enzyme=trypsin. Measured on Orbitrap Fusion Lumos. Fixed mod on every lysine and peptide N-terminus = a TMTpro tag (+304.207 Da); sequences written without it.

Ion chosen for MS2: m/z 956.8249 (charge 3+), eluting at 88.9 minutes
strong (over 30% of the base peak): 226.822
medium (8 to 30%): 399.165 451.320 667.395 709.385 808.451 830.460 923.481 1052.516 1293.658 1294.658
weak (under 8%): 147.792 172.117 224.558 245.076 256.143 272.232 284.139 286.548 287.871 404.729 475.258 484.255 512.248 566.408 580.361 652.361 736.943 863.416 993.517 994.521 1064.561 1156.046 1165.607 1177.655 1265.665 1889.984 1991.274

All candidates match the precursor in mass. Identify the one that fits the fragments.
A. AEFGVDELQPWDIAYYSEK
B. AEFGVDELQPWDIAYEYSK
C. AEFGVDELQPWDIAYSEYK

AEFGVDELQPWDIAYYSEK, choice A. Matched b and y ions stand at 14 for A, 12 for B and 12 for C.

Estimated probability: 99%
Peak assignments: 399.165 = int. PWD, 451.320 = y1, 512.248 = int. PWDI, 580.361 = y2, 652.361 = b3, 667.395 = y3, 709.385 = b4, 808.451 = b5, 830.460 = y4, 923.481 = b6, 993.517 = y5, 994.521 = y5 isotope, 1052.516 = b7, 1064.561 = y6, 1165.607 = b8, 1177.655 = y7, 1265.665 = a9, 1293.658 = b9, 1294.658 = b9 isotope